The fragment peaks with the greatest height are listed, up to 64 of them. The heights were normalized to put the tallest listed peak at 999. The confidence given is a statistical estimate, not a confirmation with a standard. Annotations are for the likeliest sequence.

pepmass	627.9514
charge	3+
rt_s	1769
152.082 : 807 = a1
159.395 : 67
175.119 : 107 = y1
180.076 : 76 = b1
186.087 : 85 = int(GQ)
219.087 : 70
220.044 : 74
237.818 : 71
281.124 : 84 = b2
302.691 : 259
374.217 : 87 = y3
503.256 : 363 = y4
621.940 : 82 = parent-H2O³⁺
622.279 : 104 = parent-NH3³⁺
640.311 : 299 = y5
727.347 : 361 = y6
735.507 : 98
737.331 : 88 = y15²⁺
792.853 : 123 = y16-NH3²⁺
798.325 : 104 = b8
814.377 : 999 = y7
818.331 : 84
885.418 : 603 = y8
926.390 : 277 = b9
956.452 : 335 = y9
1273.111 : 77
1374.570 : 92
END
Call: [Acetyl]-HTQTSSGGQAASSHEQAR [0.99]
Chemical formula: C73H116N28O31 | Monoisotopic mass: 1880.8361 Da | Precursor mass error: -2.0 ppm | Bonds covered: 12 of 17 | Protein: Filaggrin (FLG, P20930) | Observed mass: 1880.832 Da

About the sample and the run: Organism of origin: Homo sapiens. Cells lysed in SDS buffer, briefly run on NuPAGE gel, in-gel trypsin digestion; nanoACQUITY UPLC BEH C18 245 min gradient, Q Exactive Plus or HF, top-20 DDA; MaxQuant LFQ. Conditions of this sample: strain: OVISE; material: cultured cells; genotype: ARID1A mutant with tet-inducible wild-type ARID1A; treatment: vehicle (DMSO); time: 96 h; medium: RPMI 1640 with 10% fetal calf serum. Digestion: trypsin. Fragmentation mode: HCD.